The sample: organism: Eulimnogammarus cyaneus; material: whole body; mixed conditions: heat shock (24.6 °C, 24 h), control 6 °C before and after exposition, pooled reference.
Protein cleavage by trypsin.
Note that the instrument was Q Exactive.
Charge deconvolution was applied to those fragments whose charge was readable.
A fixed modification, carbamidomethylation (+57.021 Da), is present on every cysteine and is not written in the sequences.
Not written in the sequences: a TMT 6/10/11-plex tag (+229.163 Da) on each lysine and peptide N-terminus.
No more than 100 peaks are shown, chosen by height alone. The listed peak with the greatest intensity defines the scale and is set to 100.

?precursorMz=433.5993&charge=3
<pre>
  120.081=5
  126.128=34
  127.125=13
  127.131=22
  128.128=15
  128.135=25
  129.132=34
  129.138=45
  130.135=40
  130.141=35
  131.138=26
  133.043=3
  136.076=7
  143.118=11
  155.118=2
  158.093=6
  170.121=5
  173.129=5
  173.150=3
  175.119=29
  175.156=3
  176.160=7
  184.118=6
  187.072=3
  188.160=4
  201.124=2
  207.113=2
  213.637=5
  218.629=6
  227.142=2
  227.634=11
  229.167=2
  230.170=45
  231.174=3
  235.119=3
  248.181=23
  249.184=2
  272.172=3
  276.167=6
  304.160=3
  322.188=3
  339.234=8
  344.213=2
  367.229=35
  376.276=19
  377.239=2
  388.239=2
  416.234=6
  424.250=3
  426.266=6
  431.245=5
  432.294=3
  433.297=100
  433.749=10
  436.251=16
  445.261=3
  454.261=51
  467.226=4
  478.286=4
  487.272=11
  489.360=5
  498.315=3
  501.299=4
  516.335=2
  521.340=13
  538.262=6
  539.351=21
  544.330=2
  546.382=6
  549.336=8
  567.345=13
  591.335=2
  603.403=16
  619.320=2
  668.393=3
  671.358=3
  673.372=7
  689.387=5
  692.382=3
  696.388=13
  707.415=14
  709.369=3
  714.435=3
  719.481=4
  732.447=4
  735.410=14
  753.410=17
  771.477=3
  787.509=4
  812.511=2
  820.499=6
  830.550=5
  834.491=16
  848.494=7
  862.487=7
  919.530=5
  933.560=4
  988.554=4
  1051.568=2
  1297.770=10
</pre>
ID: HSLEGIGK, 98%
Mods: only the fixed ones | Theoretical neutral mass: 1297.7760 Da | Precursor error: +0.1 ppm | Explained intensity: 57% | Bonds covered: 6 of 7 | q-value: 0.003 | Stretches of unproven order: I6-G7
Peak annotations:
b2 454.26
whole tag 230.17
tag reporter 129.14
tag reporter 130.14
tag reporter 130.14
b1 367.23
tag reporter 126.13
tag reporter 129.13
tag reporter 131.14
tag reporter 128.14
tag reporter 127.13
a3 539.35
y1 376.28
b5 753.41
b2-18 436.25
y4 603.40
tag reporter 128.13
b4 696.39
b3 567.35
tag reporter 127.13
b2(2+) 227.63
a1 339.23
b3-18 549.34
a2 426.27
b1(2+) 184.12
y3 546.38
b2-18(2+) 218.63
int SL-28 173.13
y5 732.45
y5-18 714.44
a4 668.39
int EG 187.07
whole tag M+1 231.17
int SL 201.12